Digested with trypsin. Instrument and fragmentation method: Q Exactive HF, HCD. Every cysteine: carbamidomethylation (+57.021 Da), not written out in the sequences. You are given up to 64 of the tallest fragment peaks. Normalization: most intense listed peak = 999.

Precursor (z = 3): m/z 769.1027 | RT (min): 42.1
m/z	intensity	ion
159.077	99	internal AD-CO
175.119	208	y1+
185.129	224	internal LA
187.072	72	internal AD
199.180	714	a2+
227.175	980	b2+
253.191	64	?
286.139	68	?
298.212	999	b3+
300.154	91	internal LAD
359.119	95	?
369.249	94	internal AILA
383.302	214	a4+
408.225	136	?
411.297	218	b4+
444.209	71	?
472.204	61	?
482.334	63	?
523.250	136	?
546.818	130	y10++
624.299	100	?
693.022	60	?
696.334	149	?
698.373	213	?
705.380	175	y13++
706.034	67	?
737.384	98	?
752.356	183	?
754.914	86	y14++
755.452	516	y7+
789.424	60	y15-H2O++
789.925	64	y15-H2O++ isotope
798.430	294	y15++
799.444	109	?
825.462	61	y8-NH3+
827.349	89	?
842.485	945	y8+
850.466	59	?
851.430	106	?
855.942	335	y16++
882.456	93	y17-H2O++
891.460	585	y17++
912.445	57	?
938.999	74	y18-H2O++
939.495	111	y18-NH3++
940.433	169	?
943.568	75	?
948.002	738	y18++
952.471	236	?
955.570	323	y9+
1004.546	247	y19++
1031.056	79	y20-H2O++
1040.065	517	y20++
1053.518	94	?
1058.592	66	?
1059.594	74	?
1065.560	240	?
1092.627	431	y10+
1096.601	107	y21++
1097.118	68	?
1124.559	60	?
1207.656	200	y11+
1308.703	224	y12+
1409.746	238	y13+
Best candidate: ILAILADSVTTDHISPAGNIKR [99%]
Mods: none | Formula: C101H173N29O32 | Theoretical neutral mass: 2304.2801 Da | Cleavages seen: 16 of 21 | Observed mass: 2304.286 Da